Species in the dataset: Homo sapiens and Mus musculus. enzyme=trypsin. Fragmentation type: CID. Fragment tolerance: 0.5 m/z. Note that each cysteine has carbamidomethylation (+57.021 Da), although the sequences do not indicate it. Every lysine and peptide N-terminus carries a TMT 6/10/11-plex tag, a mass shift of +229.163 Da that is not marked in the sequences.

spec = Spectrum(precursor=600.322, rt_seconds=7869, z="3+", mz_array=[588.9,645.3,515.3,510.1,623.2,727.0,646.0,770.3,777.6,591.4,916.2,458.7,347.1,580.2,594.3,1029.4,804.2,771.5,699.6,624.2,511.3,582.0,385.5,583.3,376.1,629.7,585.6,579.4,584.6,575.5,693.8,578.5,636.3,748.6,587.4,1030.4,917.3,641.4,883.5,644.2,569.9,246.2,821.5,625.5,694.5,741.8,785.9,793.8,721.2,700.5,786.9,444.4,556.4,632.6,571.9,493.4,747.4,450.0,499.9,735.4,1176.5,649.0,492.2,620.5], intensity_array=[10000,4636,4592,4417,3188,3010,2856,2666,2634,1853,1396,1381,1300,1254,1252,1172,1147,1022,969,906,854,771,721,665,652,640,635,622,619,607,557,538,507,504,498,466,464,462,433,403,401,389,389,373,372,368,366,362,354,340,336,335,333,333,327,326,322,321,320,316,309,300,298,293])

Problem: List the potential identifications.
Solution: TINDQDLFLYTAR
Confidence: confident
Could also be: none

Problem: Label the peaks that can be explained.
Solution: {"b_8++": 588.9, "b_9++": 645.3, "b_7++": 515.3, "y_4": 510.1, "y_5": 623.2, "b_10++": 727.0, "y_6": 770.3, "b_11++": 777.6, "b_6": 916.2, "b_6++": 458.7, "y_3": 347.1, "b_8-H2O++ or b_8-NH3++": 580.2, "precursor-H2O+++": 594.3, "b_7": 1029.4, "y_6 M+1": 771.5, "y_5 M+1": 624.2, "y_4 M+1": 511.3, "y_6++": 385.5, "b_7 M+1": 1030.4, "b_6 M+1": 917.3, "y_7": 883.5, "y_2": 246.2, "b_8": 1176.5}

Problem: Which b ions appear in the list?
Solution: b6, b7, b8, b9, b10 and b11.

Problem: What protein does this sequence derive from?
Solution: Mitogen-activated protein kinase kinase kinase 4 (Map3k4, O08648, Mus musculus), residues 269 to 281; the same sequence is also encoded elsewhere (other genes: 1).

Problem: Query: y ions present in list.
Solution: y2, y3, y4, y5, y6 and y7.

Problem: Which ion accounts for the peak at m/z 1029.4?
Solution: The peak at m/z 1029.4 belongs to b_7, i.e. the first 7 residues (TINDQDL), charge 1+.